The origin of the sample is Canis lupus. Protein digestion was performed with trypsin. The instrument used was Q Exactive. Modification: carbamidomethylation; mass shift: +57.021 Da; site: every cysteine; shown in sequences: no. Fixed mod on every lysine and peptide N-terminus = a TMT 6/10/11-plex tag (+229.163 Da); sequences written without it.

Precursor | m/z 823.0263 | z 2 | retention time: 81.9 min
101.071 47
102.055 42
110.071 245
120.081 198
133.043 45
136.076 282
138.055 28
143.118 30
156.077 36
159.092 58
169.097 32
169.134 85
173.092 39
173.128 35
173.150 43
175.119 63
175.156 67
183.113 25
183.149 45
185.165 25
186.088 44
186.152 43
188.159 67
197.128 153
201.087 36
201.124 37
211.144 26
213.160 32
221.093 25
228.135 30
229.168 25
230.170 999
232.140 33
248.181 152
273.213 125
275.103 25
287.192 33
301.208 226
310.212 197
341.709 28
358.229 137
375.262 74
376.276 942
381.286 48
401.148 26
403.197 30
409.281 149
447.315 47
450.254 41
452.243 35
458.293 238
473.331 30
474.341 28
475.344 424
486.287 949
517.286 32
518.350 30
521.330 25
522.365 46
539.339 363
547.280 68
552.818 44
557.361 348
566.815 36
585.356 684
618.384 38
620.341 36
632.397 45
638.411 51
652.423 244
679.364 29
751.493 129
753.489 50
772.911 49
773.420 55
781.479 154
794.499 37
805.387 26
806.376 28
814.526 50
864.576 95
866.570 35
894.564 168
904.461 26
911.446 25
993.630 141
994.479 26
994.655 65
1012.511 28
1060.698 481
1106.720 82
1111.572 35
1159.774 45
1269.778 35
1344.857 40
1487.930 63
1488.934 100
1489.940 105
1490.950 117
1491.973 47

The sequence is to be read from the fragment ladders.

The precursor's neutral mass is 1644.038 Da, given m/z 823.0263 and charge 2+.

y ladder as read from the C-terminus, with water plus a proton (19.018) as the base:
y1 376.276: +357.258 = K(+229.16)
y2 539.339: +163.063 = Y
y3 652.423: +113.084 = L/I
y4 751.493: +99.070 = V
y5 864.576: +113.083 = L/I
y7 1060.698: +196.122 = a gap (could be P + V, in either order)
y8 1159.774: +99.076 = V
y10 1344.857: +185.083 = a gap (could be A + N, or G + Q, in either order)
Final y -> MH+: 300.19 = A with the terminal +229.16

Starting from a proton (1.007), the b series reads from the N-terminus:
b1 301.208: +300.201 = A with the terminal +229.16
b2 358.229: +57.021 = G
b3 486.287: +128.058 = Q
b4 585.356: +99.069 = V
b6 781.479: +196.123 = a gap (could be P + V, in either order)
b7 894.564: +113.085 = L/I
b8 993.630: +99.066 = V
b9 1106.720: +113.090 = L/I
b10 1269.778: +163.058 = Y
The last b ion falls 357.26 short of MH+ minus water, which corresponds to K(+229.16)

Sequence with mass gaps: AGQV{196.123}LVLYK. I and L are not distinguished.

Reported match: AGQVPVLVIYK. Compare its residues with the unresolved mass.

The gap of 196.123 is PV, calculated 196.121.
Total: 1644.038 Da calculated, 1644.038 Da from the precursor.

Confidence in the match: confident
Fragment assignments: 101.071 imm. Q, 136.076 imm. Y, 169.134 int(VP-CO), 185.165 int(VL-CO), 186.088 int(GQ), 197.128 int(VP), 213.160 int(VL), 228.135 int(QV), 230.170 whole tag, 273.213 a1, 301.208 b1, 310.212 int(PVL), 358.229 b2, 376.276 y1, 409.281 int(VPVL), 458.293 a3, 486.287 b3, 521.330 y2-H2O, 522.365 int(PVLVI), 539.339 y2, 557.361 a4, 585.356 b4, 652.423 y3, 751.493 y4, 781.479 b6, 864.576 y5, 866.570 a7, 894.564 b7, 993.630 b8, 1060.698 y7, 1106.720 b9, 1159.774 y8, 1269.778 b10, 1344.857 y10